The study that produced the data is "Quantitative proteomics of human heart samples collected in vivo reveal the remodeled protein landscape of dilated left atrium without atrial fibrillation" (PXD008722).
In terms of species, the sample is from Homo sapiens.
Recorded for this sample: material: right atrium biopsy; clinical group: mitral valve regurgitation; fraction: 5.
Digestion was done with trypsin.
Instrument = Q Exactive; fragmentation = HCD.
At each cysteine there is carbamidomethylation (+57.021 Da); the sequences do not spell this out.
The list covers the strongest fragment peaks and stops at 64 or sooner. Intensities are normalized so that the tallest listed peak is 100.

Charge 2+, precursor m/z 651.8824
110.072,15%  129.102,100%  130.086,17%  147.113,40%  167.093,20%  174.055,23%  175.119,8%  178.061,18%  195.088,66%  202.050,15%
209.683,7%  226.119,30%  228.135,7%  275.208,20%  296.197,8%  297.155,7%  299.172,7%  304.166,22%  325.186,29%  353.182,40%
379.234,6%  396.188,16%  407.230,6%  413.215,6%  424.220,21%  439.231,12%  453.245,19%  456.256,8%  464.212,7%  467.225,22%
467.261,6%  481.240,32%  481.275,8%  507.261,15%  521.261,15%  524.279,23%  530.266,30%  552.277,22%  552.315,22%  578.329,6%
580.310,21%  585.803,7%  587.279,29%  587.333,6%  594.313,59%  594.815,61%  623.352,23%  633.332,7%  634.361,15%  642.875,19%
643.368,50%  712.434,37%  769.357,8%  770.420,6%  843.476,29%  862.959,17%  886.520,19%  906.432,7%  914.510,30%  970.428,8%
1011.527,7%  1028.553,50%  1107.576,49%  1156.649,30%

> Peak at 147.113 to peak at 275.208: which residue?
That is a gap of 128.095, so it matches lysine (K) (residue mass 128.095).

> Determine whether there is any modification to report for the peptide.
No, there is none to report.

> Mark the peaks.
m/z 147.113: y1 +K
m/z 275.208: y2 +K
m/z 712.434: b6
m/z 843.476: b7 +M
m/z 914.510: b8 +A
m/z 1028.553: b9 +N
m/z 1156.649: b10 +K
m/z 129.102: y1-18
m/z 130.086: y1-17
m/z 1011.527: b9-17
m/z 886.520: a8
m/z 642.875: precursor-18^2+
m/z 643.368: precursor-17^2+

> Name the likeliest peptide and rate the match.
#1 RLLSLEMANKK	0.99

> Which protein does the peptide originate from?
Small ribosomal subunit protein uS15m (MRPS15, P82914), residues 91 to 101.